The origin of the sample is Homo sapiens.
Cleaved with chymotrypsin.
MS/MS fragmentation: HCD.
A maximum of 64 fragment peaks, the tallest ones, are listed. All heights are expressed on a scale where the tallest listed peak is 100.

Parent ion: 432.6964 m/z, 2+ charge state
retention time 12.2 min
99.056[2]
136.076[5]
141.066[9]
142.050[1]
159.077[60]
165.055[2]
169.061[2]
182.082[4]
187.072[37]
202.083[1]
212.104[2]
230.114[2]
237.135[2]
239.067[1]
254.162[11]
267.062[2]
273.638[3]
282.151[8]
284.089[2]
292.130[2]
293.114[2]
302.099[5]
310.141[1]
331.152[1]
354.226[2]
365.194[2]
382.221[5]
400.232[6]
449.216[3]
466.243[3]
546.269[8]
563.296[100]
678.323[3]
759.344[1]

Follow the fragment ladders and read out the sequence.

Given a precursor m/z of 432.6964 and a charge of 2+, the neutral mass equals 863.378 Da.

y ladder, starting at 19.018 for water plus a proton, read from the C-terminus:
y1 182.082: +163.064 = Y
y2 310.141: +128.059 = Q
y3 466.243: +156.102 = R
y4 563.296: +97.053 = P
y5 678.323: +115.027 = D
Intact peptide (MH+) less the final y ion: 186.06 = a gap that may be W, or A + D, or E + G (this step gives no order)

The b series goes from the N-terminus, and its starting value is a proton (1.007):
b 187.072: +186.065 = a gap that may be W, or A + D, or E + G (this step gives no order)
b 302.099: +115.027 = D

So far the sequence reads <186.065>DPRQY, with masses in place of the unread parts.

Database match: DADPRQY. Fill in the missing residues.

186.065: DA, 186.064 by calculation
Whole peptide: calculated 863.377 Da, measured 863.378.

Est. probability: 0.99
Fragment matches:
182.08  y1
310.14  y2
466.24  y3
563.30  y4
282.15  y4 2+
678.32  y5
187.07  b2
302.10  b3
292.13  y2-H2O
293.11  y2-NH3
449.22  y3-NH3
546.27  y4-NH3
273.64  y4-NH3 2+
331.15  y5-NH3 2+
169.06  b2-H2O
284.09  b3-H2O
159.08  a2
254.16  int. PR
382.22  int. PRQ
136.08  imm Y